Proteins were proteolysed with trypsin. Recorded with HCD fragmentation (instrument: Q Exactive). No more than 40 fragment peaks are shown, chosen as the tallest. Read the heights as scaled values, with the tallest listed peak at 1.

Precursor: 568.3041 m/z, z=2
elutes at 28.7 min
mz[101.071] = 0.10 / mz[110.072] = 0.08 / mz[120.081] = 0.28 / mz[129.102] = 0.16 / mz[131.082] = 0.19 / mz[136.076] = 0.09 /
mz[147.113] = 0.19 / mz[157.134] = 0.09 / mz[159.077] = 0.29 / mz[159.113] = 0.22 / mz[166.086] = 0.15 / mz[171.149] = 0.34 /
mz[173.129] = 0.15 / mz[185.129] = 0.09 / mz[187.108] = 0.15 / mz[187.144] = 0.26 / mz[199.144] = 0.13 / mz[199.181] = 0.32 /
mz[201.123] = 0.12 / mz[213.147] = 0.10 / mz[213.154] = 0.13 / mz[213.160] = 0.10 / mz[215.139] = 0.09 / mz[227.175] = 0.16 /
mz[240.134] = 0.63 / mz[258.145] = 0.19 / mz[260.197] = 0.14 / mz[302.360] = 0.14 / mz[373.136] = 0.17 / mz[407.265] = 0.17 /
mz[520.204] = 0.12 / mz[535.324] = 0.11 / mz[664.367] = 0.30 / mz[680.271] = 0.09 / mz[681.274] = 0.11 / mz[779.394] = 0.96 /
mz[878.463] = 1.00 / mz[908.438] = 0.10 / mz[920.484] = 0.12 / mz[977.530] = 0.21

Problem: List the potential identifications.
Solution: ASVVDEQFLK (0.99)

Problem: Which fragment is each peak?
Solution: 101.07: Imm-Q | 120.08: Imm-F | 129.10: y1-H2O | 131.08: a2 | 147.11: y1 | 159.08: b2 | 159.11: int. SV-CO | 171.15: int. VV-CO | 187.11: int. SV | 199.14: int. VV | 240.13: b3-H2O | 258.15: b3 | 260.20: y2 | 373.14: int. DEQ | 407.27: y3 | 520.20: int. DEQF | 535.32: y4 | 664.37: y5 | 779.39: y6 | 878.46: y7 | 977.53: y8

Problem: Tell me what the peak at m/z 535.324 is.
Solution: That peak, m/z 535.324, is y4: the last 4 residues (QFLK), charge 1+.

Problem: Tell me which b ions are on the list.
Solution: b2 and b3.

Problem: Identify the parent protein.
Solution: 3-methyl-2-oxobutanoate dehydrogenase (2-methylpropanoyl-transferring) (JBJ86_00385, A0A2S6F2U4), residues 16 to 25; number of other genes with the same peptide: 5.